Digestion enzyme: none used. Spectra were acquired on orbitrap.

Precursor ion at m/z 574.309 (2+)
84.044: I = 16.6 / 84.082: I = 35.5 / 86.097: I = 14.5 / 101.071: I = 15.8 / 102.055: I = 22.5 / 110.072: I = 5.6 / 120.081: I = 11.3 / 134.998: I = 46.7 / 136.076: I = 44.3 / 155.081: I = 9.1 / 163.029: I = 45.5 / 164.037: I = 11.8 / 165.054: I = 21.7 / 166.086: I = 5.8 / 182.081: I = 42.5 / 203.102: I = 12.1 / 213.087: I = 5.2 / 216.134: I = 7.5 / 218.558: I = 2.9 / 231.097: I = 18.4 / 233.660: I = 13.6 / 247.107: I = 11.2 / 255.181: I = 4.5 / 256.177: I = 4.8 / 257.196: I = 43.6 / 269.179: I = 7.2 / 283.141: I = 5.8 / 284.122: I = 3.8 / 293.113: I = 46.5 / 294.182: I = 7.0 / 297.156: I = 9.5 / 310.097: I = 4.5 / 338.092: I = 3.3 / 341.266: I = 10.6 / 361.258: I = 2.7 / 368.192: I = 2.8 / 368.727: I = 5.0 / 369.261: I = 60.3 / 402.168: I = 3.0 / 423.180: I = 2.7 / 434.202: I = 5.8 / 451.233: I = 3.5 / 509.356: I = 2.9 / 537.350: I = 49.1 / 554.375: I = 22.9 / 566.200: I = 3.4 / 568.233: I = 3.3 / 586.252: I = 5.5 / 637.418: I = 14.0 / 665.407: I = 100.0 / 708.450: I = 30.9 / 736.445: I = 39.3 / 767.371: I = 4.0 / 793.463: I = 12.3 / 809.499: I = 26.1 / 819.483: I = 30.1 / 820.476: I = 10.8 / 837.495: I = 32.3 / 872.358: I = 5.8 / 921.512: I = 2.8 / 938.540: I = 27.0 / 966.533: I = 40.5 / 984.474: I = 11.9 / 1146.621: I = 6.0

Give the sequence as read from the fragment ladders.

Precursor m/z = 574.309, charge = 2+, neutral mass = 1146.603 Da.

From a start of one proton (1.007), the b ions read from the N-terminal end:
b2 256.177: +255.170 = perhaps R + V (order unknown)
b3 369.261: +113.084 = L/I
b5 537.350: +168.089 = perhaps A + P (order unknown)
b6 665.407: +128.057 = Q
b7 736.445: +71.038 = A
b8 837.495: +101.050 = T
b9 966.533: +129.038 = E
Step from the final b ion to the whole peptide (MH+ - H2O): 163.07 = Y

So far the sequence reads [255.170]L[168.089]QATEY, with masses in place of the unread parts. Any L could be I.

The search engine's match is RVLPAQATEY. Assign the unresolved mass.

RV weighs 255.170, for the gap of 255.170.
PA weighs 168.090, for the gap of 168.089.
The whole peptide comes to 1146.603 Da, against 1146.603 measured.

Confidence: firm
Assigned peaks: 84.04 -> immonium E-H2O | 86.10 -> immonium L/I | 101.07 -> immonium Q | 102.06 -> immonium E | 136.08 -> immonium Y | 182.08 -> y1+ | 203.10 -> TE-CO internal | 213.09 -> TE-H2O internal | 231.10 -> TE internal | 256.18 -> b2+ | 269.18 -> b5++ | 293.11 -> y2-H2O+ | 297.16 -> PAQ internal | 341.27 -> a3+ | 368.19 -> PAQA internal | 368.73 -> b7++ | 369.26 -> b3+ | 509.36 -> a5+ | 537.35 -> b5+ | 637.42 -> a6+ | 665.41 -> b6+ | 708.45 -> a7+ | 736.45 -> b7+ | 809.50 -> a8+ | 819.48 -> b8-H2O+ | 837.50 -> b8+ | 938.54 -> a9+ | 966.53 -> b9+